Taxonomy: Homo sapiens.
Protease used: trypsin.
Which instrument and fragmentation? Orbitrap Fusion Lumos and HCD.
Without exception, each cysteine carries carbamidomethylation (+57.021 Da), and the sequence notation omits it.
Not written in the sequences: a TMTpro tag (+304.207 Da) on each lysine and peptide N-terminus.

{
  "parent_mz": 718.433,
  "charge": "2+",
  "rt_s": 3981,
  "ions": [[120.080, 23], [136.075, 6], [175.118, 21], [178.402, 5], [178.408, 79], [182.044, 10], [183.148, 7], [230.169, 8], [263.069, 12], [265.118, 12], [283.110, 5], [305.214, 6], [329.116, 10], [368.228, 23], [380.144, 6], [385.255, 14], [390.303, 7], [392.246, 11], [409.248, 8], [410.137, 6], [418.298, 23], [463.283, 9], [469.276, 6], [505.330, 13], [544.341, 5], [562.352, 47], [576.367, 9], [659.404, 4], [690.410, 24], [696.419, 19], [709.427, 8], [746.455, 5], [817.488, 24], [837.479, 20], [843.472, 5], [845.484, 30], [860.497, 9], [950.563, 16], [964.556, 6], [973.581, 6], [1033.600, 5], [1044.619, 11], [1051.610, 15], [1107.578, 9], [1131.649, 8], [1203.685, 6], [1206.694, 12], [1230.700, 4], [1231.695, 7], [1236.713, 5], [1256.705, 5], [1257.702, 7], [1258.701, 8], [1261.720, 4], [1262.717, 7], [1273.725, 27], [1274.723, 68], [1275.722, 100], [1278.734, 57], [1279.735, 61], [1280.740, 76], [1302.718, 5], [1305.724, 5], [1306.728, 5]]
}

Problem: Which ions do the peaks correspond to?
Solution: imm. F (120.080), y1+ (175.118), intact tag (305.214), y3-NH3+ (368.228), y3+ (385.255), b1+ (392.246), b2+ (463.283), y4-NH3+ (469.276), b3+ (576.367), b4+ (690.410), parent-H2O++ (709.427), y6+ (746.455), b5+ (837.479), y7-NH3+ (843.472), y7+ (860.497), b6+ (950.563), y8+ (973.581), b7-H2O+ (1033.600), y9+ (1044.619), b7+ (1051.610)

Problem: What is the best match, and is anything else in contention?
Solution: SALNFLTPLR (99%)

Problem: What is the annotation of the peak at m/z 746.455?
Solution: The ion y6+ accounts for m/z 746.455: the last 6 residues (FLTPLR), charge 1+.

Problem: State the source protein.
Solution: Endophilin-B1 (SH3GLB1, Q9Y371), residues 139 to 148.

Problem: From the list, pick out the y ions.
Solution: y1, y3, y6, y7, y8 and y9.